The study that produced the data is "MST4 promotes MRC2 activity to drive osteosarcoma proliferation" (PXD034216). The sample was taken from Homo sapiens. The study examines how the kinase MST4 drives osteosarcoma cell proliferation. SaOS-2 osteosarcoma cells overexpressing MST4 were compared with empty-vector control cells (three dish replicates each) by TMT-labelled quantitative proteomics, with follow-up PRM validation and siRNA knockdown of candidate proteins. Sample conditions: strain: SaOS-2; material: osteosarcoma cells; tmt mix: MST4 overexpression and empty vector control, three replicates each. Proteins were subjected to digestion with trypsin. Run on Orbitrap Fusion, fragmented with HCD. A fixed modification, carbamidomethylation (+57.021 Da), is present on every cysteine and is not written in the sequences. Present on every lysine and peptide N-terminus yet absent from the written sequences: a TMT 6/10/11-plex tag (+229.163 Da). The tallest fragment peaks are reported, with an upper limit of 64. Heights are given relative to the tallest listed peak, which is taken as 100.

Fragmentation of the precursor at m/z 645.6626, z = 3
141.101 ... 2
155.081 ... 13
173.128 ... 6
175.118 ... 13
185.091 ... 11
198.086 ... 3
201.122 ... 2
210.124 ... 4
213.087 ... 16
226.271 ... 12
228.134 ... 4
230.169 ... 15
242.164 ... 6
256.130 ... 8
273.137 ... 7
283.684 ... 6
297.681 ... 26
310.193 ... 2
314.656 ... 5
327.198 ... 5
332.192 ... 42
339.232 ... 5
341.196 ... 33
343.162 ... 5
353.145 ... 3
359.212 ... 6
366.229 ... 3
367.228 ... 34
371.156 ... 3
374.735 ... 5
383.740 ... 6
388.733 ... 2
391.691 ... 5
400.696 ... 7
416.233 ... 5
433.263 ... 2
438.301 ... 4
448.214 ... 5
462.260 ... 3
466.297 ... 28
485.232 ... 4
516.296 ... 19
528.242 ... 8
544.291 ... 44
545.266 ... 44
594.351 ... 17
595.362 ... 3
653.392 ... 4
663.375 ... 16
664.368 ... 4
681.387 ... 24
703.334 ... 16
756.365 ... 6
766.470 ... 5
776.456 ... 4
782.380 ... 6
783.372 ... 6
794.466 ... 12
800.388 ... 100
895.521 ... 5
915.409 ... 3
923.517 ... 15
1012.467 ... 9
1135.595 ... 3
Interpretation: HVQSLEPDPGTPGSER (confidence 0.99)
Modifications: only the fixed ones
Formula: C79[13C]4H132N23[15N]O29
Calculated mass: 1933.9697 Da
Mass error: -1.9 ppm
Bond coverage: 12 of 15
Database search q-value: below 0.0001
Organism: Homo sapiens
Peak assignments:
ion	m/z
int. PG	155.081
int. SL-CO	173.128
y1	175.118
int. PD-CO	185.091
int. SL	201.122
int. PD	213.087
int. VQ	228.134
tag ion	230.169
int. PGT	256.130
y5(2+)	273.137
b3(2+)	297.681
y6-H2O(2+)	314.656
b4-H2O(2+)	332.192
a1	339.232
b4(2+)	341.196
y7-H2O(2+)	343.162
b1	367.228
int. DPGT	371.156
b5-H2O(2+)	388.733
y8-H2O(2+)	391.691
y8(2+)	400.696
a2	438.301
y4	448.214
b6(2+)	462.260
b2	466.297
y5-NH3	528.242
y5	545.266
b3	594.351
a4	653.392
b4-H2O	663.375
b4	681.387
y7	703.334
a5	766.470
b5-H2O	776.456
y8-H2O	782.380
b5	794.466
y8	800.388
a6	895.521
y9	915.409
b6	923.517
y10	1012.467
b8	1135.595